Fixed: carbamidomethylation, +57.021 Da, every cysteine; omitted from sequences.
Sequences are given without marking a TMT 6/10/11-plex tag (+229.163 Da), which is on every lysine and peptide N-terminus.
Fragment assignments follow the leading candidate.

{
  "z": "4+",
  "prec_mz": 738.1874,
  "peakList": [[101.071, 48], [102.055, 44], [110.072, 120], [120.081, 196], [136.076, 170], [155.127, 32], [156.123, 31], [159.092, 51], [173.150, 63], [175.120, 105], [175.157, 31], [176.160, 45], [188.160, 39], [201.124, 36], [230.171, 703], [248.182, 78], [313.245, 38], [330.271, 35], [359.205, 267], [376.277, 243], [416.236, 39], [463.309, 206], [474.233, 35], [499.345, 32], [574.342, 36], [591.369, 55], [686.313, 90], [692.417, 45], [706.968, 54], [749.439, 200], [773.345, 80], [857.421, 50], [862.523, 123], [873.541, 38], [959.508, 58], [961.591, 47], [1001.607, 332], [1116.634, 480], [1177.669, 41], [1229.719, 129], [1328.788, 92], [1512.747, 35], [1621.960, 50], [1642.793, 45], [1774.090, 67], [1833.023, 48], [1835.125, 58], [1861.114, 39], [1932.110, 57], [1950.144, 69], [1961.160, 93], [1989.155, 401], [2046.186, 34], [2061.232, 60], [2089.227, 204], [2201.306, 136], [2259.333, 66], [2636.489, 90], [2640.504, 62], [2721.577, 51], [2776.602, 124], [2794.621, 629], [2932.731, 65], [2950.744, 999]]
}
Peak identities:
101.071 → Imm-Q
102.055 → Imm-E
230.171 → cleaved tag
376.277 → y1
416.236 → b2
463.309 → y2
574.342 → y12+++
591.369 → y3
692.417 → y4
749.439 → y5
862.523 → y6
961.591 → y7
1001.607 → b5
1116.634 → b6
1177.669 → y9
1229.719 → b7
1328.788 → b8
1621.960 → y11
1932.110 → y14-NH3
1961.160 → a12
1989.155 → b12
2201.306 → b14
Matches: {"GEKLDDLVSKSEVLGTQSK": "99%"}
Mods: only the fixed ones; Calculated mass: 2948.7205 Da; Cleavages seen: 13 of 18; Protein: Synaptobrevin homolog YKT6 (YKT6, O15498); Location: 164-182; Taxon: Homo sapiens; Measured neutral mass: 2948.720 Da

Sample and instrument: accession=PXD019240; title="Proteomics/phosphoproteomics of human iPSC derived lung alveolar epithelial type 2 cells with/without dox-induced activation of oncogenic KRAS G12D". Sample: Homo sapiens. Conditions of this sample: strain: iPSC line with NKX2-1 GFP and SFTPC tdTomato reporters; material: iPSC-derived alveolar epithelial type 2 cells; genotype: doxycycline-inducible KRAS G12D in AAVS1; extract: whole proteome; tmt mix: doxycycline vs vehicle. Proteolysis: trypsin. Acquisition instrument: Q Exactive HF-X. The peak lists were processed by MaxQuant, which moves fragments of known charge to their 1+ m/z.